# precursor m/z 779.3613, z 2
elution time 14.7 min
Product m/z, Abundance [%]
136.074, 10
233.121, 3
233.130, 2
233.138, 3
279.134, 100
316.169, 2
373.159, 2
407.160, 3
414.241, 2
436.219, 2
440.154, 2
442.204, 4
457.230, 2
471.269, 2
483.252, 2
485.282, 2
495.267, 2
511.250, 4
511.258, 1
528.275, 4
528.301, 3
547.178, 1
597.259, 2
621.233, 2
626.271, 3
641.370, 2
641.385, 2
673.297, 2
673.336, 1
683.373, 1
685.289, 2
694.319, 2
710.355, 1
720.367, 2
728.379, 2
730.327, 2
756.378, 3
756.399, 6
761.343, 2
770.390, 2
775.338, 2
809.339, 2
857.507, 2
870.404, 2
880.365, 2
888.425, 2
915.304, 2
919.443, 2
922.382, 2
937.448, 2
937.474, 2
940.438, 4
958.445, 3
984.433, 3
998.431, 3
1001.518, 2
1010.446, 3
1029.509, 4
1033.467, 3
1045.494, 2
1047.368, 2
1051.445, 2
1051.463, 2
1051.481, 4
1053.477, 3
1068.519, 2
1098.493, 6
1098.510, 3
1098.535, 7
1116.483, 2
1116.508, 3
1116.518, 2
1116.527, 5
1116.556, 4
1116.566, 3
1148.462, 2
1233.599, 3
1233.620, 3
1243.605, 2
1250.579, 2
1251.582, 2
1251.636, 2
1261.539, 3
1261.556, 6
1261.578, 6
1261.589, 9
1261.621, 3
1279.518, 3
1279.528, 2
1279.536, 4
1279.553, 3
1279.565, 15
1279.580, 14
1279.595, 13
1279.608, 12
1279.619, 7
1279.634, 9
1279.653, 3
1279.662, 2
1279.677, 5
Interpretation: IDNKGIDSDASYPY
Confidence: very strong
Close rivals: -
PTMs: none
Molecular formula: C68H100N16O26
Explained intensity: 41%
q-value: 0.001
Observed mass: 1556.708 Da
Stretches of unproven order: I1-K4, S8-D9, P13-Y14
Fragment ions:
y2 279.134
y3 442.204
b4 471.269
b5 528.275
b6 641.370
b7 756.399
b9 958.445
b10 1029.509
b11 1116.518
b12 1279.580
b5-NH3 511.250
b9-H2O 940.438
b11-H2O 1098.510
b12-H2O 1261.578
a12 1251.582
internal-KGID 414.241
imm(Y) 136.074

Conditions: The sample was sourced from Homo sapiens. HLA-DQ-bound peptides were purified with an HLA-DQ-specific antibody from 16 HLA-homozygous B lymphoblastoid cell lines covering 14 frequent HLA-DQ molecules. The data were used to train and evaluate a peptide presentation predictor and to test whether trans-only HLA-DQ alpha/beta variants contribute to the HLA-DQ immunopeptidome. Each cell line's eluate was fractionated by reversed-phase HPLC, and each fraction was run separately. Experimental condition: run type: fraction series; strain: IHW09093; material: HLA-homozygous B lymphoblastoid cells; medium: RPMI with 15% fetal bovine serum and sodium pyruvate; extract: HLA-DQ-bound peptides (SPVL3 antibody affinity eluate); fraction: RP-HPLC fraction 19. No digest: the peptides were measured without adding a protease. Acquisition was done on TripleTOF 5600.